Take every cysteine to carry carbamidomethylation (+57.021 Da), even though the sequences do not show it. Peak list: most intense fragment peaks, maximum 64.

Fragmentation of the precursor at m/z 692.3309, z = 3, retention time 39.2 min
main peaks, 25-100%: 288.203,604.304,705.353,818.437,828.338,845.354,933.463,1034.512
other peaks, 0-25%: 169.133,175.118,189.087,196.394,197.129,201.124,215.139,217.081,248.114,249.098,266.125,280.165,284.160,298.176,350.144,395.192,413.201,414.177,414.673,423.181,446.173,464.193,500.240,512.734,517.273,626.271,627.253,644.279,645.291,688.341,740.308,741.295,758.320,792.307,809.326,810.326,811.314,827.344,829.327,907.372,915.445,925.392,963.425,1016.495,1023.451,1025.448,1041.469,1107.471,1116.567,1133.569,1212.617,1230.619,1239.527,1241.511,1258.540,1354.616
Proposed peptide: QHTNYNSPVTDLTSNDLR (confident)
Theoretical neutral mass: 2073.9716 Da
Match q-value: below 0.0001
Protein match: lytic cellulose monooxygenase (C4-dehydrogenating) (SMACR_01515, A0A8S8Z9X5)
Position in protein: 39-56
Taxon: Sordaria macrospora
Neutral mass: 2073.971 Da
Order taken from the database: Q1-H2, T3-Y5, N15-D16
Annotation: 175.118 is y1; 288.203 is y2; 517.273 is y4; 604.304 is y5; 705.353 is y6; 818.437 is y7; 933.463 is y8; 1034.512 is y9; 1133.569 is y10; 266.125 is b2; 644.279 is b5; 758.320 is b6; 845.354 is b7; 423.181 is b7++; 1041.469 is b9; 915.445 is y8-H2O; 1016.495 is y9-H2O; 1212.617 is y11-H2O; 248.114 is b2-H2O; 249.098 is b2-NH3; 350.144 is b3-NH3; 464.193 is b4-NH3; 626.271 is b5-H2O; 627.253 is b5-NH3; 740.308 is b6-H2O; 741.295 is b6-NH3; 827.344 is b7-H2O; 414.177 is b7-H2O++; 1239.527 is b11-H2O; 169.133 is internal PV-CO; 189.087 is internal TS; 197.129 is internal PV; 201.124 is internal VT; 215.139 is internal LT; 217.081 is internal TD; 280.165 is internal PVT-H2O; 284.160 is internal SPV; 298.176 is internal PVT; 413.201 is internal PVTD

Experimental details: The biological source of the sample is Sordaria macrospora. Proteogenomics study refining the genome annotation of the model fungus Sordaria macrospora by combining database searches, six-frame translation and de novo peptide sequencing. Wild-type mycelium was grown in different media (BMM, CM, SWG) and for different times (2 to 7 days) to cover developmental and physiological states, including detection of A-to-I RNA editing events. Sample conditions: strain: R19027 (wild type); genotype: wild type; genome: PRJNA391581; material: mycelium; time: 7 days; medium: BMM liquid medium; method: trypsin digestion, pH 8. Digestion: trypsin.